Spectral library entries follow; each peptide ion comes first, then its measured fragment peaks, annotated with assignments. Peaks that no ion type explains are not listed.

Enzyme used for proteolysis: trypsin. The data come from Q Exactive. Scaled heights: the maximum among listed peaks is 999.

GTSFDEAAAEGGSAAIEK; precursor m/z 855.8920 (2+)
1003.504 | 999 y11
932.469 | 888 y10
1074.547 | 626 y12
732.388 | 592 y8
861.432 | 557 y9
147.113 | 502 y1
228.098 | 373 b3-H2O
1318.610 | 345 y14
258.144 | 287 y2-H2O
389.240 | 260 y3
130.087 | 235 y1-NH3
316.114 | 133 internal DEA
531.312 | 126 y5
460.277 | 103 y4
350.133 | 101 internal SFD
675.363 | 101 y7
1203.586 | 101 y13
159.077 | 88 b2
Confidence: 0.99

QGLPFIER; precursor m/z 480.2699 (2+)
661.366 | 999 y5
175.119 | 591 y1
331.186 | 336 y5^2
168.077 | 303 b2-H2O
564.313 | 272 y4
471.263 | 261 precursor-H2O^2
417.244 | 193 y3
186.087 | 185 b2
774.451 | 143 y6
299.171 | 133 b3
217.133 | 126 internal PF-CO
158.092 | 110 a2
282.145 | 108 b3-NH3
831.471 | 95 y7
281.160 | 94 b3-H2O
304.161 | 93 y2
245.128 | 87 internal PF
Confidence: 0.99

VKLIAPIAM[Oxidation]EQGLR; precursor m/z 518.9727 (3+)
175.119 | 999 y1
756.399 | 740 y7-CH4SO
288.203 | 622 y2
820.396 | 610 y7
602.325 | 515 y5
685.363 | 457 y6-CH4SO
473.283 | 400 y4
345.223 | 332 y3
749.361 | 318 y6
525.376 | 305 b5
211.144 | 222 b2-NH3
966.535 | 201 y9-CH4SO
Confidence: 0.99

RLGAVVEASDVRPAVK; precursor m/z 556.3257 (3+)
497.319 | 999 b5
596.387 | 591 b6
998.526 | 577 b10
725.431 | 558 b7
147.113 | 536 y1
130.086 | 517 y1-NH3
746.933 | 506 y15-H2O^2
669.440 | 476 y6
871.499 | 471 y8
335.223 | 381 y6^2
942.545 | 358 y9
1071.579 | 292 y10
760.930 | 287 b15^2
469.324 | 260 a5
711.397 | 256 b14^2
398.250 | 224 b4
568.392 | 215 a6
201.123 | 200 internal VE-CO
784.469 | 200 y7
627.352 | 135 b12^2
471.772 | 135 y9^2
229.118 | 113 internal VE
414.271 | 103 y4
Confidence: 0.99

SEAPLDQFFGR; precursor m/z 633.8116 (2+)
979.497 | 999 y8
217.082 | 972 b2
769.360 | 820 y6
175.119 | 780 y1
189.087 | 551 a2
882.444 | 521 y7
490.253 | 498 y8^2
201.123 | 472 internal LD-CO
183.149 | 448 internal PL-CO
654.334 | 405 y5
1050.532 | 266 y9
211.144 | 226 internal PL
169.097 | 210 internal AP
526.277 | 198 y4
326.170 | 182 internal PLD
232.140 | 161 y2
229.118 | 152 internal LD
379.208 | 110 y3
454.228 | 106 internal PLDQ
637.309 | 61 y5-NH3
Confidence: 0.99